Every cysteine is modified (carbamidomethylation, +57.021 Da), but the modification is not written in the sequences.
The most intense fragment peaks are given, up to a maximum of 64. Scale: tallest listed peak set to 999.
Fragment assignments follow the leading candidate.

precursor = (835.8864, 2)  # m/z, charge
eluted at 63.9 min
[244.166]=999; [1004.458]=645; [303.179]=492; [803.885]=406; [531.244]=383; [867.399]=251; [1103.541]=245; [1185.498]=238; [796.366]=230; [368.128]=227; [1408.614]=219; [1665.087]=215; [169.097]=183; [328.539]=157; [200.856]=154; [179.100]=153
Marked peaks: y2+ +QR 303.179, y6+ 796.366, y7+ +A 867.399, y8+ +H 1004.458, y9+ +V 1103.541, b3+ +GYM(ox) 368.128, p-CH4SO++ 803.885
Top candidate: GYM(ox)VTVHAYTNDQR (highly likely)
Intensity explained: 48%; Backbone bonds with an ion: 6 of 13; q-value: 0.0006; From protein: Glyceraldehyde-3-phosphate dehydrogenase (gap, O67161); Location: 173-186; Measured neutral mass: 1669.758 Da

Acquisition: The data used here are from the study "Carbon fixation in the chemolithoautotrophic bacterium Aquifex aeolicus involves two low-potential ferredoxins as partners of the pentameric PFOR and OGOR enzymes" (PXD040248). The sample derives from Aquifex aeolicus. Sample conditions: strain: VF5; material: cells; medium: SME mineral medium with H2/CO2 and thiosulfate; time: late exponential phase; extract: soluble fraction. The digesting enzyme was trypsin. Measured on Q Exactive (HCD).